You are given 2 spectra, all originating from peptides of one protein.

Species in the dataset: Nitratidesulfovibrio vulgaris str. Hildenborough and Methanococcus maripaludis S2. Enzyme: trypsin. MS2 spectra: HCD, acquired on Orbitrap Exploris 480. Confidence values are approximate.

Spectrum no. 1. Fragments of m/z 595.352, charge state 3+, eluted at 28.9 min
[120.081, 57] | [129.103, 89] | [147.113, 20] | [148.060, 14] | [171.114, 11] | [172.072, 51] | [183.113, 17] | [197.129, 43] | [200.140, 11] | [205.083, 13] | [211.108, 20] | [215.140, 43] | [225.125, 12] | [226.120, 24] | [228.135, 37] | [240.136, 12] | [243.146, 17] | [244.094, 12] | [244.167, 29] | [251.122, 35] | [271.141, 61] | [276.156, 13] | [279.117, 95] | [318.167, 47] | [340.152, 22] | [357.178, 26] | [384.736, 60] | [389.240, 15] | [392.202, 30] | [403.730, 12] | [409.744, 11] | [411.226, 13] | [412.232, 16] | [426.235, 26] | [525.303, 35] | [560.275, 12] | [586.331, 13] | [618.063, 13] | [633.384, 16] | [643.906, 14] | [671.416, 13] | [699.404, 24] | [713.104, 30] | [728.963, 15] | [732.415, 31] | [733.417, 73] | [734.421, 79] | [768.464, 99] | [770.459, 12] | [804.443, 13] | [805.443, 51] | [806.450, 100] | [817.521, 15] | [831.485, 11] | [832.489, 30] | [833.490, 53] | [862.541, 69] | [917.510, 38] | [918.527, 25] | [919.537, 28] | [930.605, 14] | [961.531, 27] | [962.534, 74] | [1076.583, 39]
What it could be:
- ITKENIFAVPQTVVPK [0.99]
Explained peaks:
[120.081, 57] immonium F | [129.103, 89] y1-H2O+ | [147.113, 20] y1+ | [148.060, 14] n/a | [171.114, 11] n/a | [172.072, 51] n/a | [183.113, 17] n/a | [197.129, 43] b2-H2O+ | [200.140, 11] n/a | [205.083, 13] n/a | [211.108, 20] n/a | [215.140, 43] b2+ | [225.125, 12] n/a | [226.120, 24] n/a | [228.135, 37] n/a | [240.136, 12] n/a | [243.146, 17] n/a | [244.094, 12] n/a | [244.167, 29] y2+ | [251.122, 35] n/a | [271.141, 61] n/a | [276.156, 13] n/a | [279.117, 95] n/a | [318.167, 47] n/a | [340.152, 22] n/a | [357.178, 26] n/a | [384.736, 60] y7++ | [389.240, 15] n/a | [392.202, 30] n/a | [403.730, 12] n/a | [409.744, 11] n/a | [411.226, 13] n/a | [412.232, 16] n/a | [426.235, 26] int VPQT | [525.303, 35] int PQTVV | [560.275, 12] n/a | [586.331, 13] b5+ | [618.063, 13] n/a | [633.384, 16] n/a | [643.906, 14] n/a | [671.416, 13] y6+ | [699.404, 24] b6+ | [713.104, 30] n/a | [728.963, 15] n/a | [732.415, 31] n/a | [733.417, 73] n/a | [734.421, 79] n/a | [768.464, 99] y7+ | [770.459, 12] n/a | [804.443, 13] n/a | [805.443, 51] n/a | [806.450, 100] n/a | [817.521, 15] n/a | [831.485, 11] n/a | [832.489, 30] n/a | [833.490, 53] n/a | [862.541, 69] n/a | [917.510, 38] b8+ | [918.527, 25] n/a | [919.537, 28] n/a | [930.605, 14] n/a | [961.531, 27] n/a | [962.534, 74] n/a | [1076.583, 39] n/a
Looks chimeric with: LNEVTEILEK, 2+, precursor 594.33. Ions: b2+ 228.14, y2+ 276.16, b3+ 357.18, y3+ 389.24, y6+ 732.42, y7+ 831.49

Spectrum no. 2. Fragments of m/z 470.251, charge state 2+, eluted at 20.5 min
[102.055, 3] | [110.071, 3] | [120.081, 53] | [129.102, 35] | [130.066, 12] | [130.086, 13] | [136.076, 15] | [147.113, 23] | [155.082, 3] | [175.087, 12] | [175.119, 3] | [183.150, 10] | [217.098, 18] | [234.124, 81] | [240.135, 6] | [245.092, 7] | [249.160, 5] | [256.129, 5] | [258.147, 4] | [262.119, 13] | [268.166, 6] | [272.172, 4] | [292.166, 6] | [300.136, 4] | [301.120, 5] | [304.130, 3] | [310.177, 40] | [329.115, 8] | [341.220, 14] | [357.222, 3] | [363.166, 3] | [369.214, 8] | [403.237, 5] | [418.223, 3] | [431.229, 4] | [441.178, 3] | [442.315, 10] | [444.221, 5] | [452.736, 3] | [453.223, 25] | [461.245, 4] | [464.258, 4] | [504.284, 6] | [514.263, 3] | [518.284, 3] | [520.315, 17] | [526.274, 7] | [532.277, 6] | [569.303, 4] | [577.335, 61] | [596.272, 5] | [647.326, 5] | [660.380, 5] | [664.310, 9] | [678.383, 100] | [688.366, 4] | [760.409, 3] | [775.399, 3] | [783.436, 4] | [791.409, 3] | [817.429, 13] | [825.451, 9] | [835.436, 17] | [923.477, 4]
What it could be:
- NFTGPIYK [0.99]
Explained peaks:
[102.055, 3] n/a | [110.071, 3] n/a | [120.081, 53] immonium F | [129.102, 35] y1-H2O+ | [130.066, 12] n/a | [130.086, 13] y1-NH3+ | [136.076, 15] immonium Y | [147.113, 23] y1+ | [155.082, 3] int GP | [175.087, 12] n/a | [175.119, 3] n/a | [183.150, 10] n/a | [217.098, 18] n/a | [234.124, 81] a2+ | [240.135, 6] n/a | [245.092, 7] b2-NH3+ | [249.160, 5] n/a | [256.129, 5] int TGP | [258.147, 4] n/a | [262.119, 13] b2+ | [268.166, 6] int GPI | [272.172, 4] n/a | [292.166, 6] y2-H2O+ | [300.136, 4] n/a | [301.120, 5] n/a | [304.130, 3] n/a | [310.177, 40] y2+ | [329.115, 8] n/a | [341.220, 14] n/a | [357.222, 3] n/a | [363.166, 3] b3+ | [369.214, 8] int TGPI | [403.237, 5] n/a | [418.223, 3] n/a | [431.229, 4] int GPIY | [441.178, 3] n/a | [442.315, 10] n/a | [444.221, 5] n/a | [452.736, 3] n/a | [453.223, 25] n/a | [461.245, 4] prec-H2O++ | [464.258, 4] n/a | [504.284, 6] n/a | [514.263, 3] n/a | [518.284, 3] n/a | [520.315, 17] y4+ | [526.274, 7] n/a | [532.277, 6] n/a | [569.303, 4] n/a | [577.335, 61] y5+ | [596.272, 5] n/a | [647.326, 5] n/a | [660.380, 5] n/a | [664.310, 9] n/a | [678.383, 100] y6+ | [688.366, 4] n/a | [760.409, 3] n/a | [775.399, 3] n/a | [783.436, 4] n/a | [791.409, 3] n/a | [817.429, 13] n/a | [825.451, 9] y7+ | [835.436, 17] n/a | [923.477, 4] n/a

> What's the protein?
Dinuclear metal center YbgI/SA1388 family protein (MMP0053, Q6M164, Methanococcus maripaludis).

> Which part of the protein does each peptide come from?
NFTGPIYK (75-82), ITKENIFAVPQTVVPK (145-160).

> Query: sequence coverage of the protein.
24/246 residues (10%).